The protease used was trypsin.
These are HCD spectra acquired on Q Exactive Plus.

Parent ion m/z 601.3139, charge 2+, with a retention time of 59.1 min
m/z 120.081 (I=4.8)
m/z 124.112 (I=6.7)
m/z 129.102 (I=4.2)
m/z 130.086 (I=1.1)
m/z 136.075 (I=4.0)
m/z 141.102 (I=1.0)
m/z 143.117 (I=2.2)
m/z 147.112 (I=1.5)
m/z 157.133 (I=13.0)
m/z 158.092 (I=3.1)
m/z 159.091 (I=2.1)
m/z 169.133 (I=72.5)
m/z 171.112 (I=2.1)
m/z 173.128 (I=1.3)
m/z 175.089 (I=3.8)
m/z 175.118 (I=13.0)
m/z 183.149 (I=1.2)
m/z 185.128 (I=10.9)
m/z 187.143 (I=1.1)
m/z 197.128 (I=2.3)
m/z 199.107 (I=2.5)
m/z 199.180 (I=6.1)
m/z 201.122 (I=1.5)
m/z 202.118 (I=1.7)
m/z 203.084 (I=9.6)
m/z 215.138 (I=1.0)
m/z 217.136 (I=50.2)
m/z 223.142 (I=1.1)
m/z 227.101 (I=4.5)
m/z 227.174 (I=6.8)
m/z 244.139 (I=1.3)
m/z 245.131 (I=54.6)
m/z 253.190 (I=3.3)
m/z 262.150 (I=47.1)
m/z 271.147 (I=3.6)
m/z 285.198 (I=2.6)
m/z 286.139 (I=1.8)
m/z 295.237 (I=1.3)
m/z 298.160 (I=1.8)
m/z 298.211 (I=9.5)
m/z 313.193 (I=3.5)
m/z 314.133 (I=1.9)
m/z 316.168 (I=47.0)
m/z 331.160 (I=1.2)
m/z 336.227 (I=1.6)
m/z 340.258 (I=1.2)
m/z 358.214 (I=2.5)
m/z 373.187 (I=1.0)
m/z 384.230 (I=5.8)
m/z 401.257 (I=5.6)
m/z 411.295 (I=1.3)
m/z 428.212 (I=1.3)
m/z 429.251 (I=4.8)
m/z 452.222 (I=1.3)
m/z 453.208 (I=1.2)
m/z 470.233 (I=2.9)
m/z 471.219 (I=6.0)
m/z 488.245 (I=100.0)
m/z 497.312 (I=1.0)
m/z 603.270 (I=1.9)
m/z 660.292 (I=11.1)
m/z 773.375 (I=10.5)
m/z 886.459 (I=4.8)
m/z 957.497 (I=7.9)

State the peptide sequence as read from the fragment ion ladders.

The 2+ precursor at m/z 601.3139 corresponds to a neutral mass of 1200.613 Da.

y series, read from the C-terminus, beginning at water plus a proton (19.018):
y1 175.118: +156.100 = R
y2 262.150: +87.032 = S
y4 488.245: +226.095 = tentatively E + P, order unknown
y5 603.270: +115.025 = D
y6 660.292: +57.022 = G
y7 773.375: +113.083 = L/I
y8 886.459: +113.084 = L/I
y9 957.497: +71.038 = A
From the last y ion to the intact peptide (MH+): 244.12 = tentatively F + P, or L/I + M, order unknown

We read the b series from the N-terminus, starting from a proton (1.007):
b2 245.131: +244.124 = tentatively F + P, or L/I + M, order unknown
b3 316.168: +71.037 = A
b4 429.251: +113.083 = L/I

Result: (244.124 Da)ALLGD(226.095 Da)SR, incomplete where a mass is shown. Mass does not tell L from I, so L stands for either.

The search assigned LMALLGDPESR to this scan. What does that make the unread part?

- LM: calculated 244.125, observed 244.124
- PE: calculated 226.095, observed 226.095
Total: 1200.617 Da calculated, 1200.613 Da from the precursor.

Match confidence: 99%
Fragment annotation: y1 (175.118), y2 (262.150), y4 (488.245), y5 (603.270), y6 (660.292), y7 (773.375), y8 (886.459), y9 (957.497), b2 (245.131), b3 (316.168), b4 (429.251), y1-NH3 (158.092), y2-H2O (244.139), y4-H2O (470.233), y4-NH3 (471.219), b3-H2O (298.160), a2 (217.136), a4 (401.257), int LG-CO (143.117), int AL-CO (157.133), int LG (171.112), int MA-CO (175.089), int AL (185.128), int PE-CO (199.107), int LL-CO (199.180), int MA (203.084), int PE (227.101), int LL (227.174), int LGD (286.139), int ALL (298.211), int PES (314.133)